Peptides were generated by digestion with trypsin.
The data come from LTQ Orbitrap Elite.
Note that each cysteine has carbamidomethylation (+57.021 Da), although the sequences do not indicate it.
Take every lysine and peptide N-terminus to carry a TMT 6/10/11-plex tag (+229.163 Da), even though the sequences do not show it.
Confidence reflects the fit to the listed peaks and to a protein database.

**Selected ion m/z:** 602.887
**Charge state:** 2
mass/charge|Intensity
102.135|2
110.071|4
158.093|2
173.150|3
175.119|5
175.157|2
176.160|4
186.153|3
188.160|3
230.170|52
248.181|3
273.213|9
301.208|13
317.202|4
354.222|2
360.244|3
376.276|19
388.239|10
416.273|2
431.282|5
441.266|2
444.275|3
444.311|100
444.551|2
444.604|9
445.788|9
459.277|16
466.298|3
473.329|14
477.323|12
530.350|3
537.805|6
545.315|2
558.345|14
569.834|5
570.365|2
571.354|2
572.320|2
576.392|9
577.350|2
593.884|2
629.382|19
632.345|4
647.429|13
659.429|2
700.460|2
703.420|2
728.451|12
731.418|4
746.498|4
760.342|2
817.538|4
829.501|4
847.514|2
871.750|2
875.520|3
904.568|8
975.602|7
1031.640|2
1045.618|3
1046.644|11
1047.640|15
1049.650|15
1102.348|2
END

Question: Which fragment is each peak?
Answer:
376.276	y1
477.323	y2
576.392	y3
647.429	y4
746.498	y5
817.538	y6
904.568	y7
301.208	b1
388.239	b2
459.277	b3
558.345	b4
629.382	b5
728.451	b6
829.501	b7
444.275	y7-NH3++
441.266	b3-H2O
273.213	a1
360.244	a2
431.282	a3
530.350	a4
700.460	a6
593.884	prec-H2O++
230.170	tag ion

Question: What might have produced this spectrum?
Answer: ASAVAVTK [firm, 99%]

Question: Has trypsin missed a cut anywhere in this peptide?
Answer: Missed sites: 0.

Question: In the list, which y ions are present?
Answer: y1, y2, y3, y4, y5, y6 and y7.

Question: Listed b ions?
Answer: b1, b2, b3, b4, b5, b6 and b7.

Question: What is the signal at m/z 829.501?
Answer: At m/z 829.501: b7, corresponding to the first 7 residues (ASAVAVT), charge 1+.